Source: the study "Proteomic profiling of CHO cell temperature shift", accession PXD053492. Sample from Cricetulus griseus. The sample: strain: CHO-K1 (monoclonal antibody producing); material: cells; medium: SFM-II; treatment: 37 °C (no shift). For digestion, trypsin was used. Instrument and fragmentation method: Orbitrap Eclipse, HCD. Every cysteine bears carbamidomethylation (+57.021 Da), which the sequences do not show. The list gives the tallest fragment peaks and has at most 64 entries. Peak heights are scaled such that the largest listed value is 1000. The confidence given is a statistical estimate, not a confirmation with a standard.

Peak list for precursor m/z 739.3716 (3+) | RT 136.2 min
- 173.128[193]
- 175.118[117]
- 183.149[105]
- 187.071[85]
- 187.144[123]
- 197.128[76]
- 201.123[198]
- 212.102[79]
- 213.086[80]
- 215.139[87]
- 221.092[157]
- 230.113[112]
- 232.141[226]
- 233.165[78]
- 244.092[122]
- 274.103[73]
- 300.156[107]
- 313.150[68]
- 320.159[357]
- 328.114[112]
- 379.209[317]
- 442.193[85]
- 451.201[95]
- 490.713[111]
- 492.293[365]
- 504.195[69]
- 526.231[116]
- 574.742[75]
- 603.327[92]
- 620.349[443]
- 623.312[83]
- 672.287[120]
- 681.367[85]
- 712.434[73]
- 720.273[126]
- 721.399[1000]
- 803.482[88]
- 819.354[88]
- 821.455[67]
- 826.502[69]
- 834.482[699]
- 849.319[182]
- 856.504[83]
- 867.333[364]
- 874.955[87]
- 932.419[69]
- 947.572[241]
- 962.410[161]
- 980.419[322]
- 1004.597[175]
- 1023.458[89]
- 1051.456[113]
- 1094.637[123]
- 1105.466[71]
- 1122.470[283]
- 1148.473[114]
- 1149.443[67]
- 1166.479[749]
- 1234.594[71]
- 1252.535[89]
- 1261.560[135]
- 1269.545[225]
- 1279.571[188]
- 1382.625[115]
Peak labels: y6 721.399, y7 834.482, y5 620.349, y4 492.293, b3 320.159, y3 379.209, b10 1122.470, y8 947.572, y2 232.141, b11 1269.545, b2 221.092, y9 1094.637, internal LT-28 187.144, internal PNTETE 672.287, y1 175.118, b12 1382.625, internal TQ 230.113, b4 451.201, y5-17 603.327, internal LT 215.139, internal PNTE 442.193, internal PN 212.102, internal LT-18 197.128, internal PNT 313.150
First choice: YGVMPNTETEFLLTQIFGR
Chance of being right: 99%
Mods: none
Chemical formula: C101H154N24O30S
Error: -2.4 ppm
Bond coverage: 12 of 18
Protein match: Evolutionarily conserved signaling intermediate in Toll pathway, mitochondrial (Ecsit, G3H694)
Protein's organism: Cricetulus griseus
Precursor neutral mass: 2215.093 Da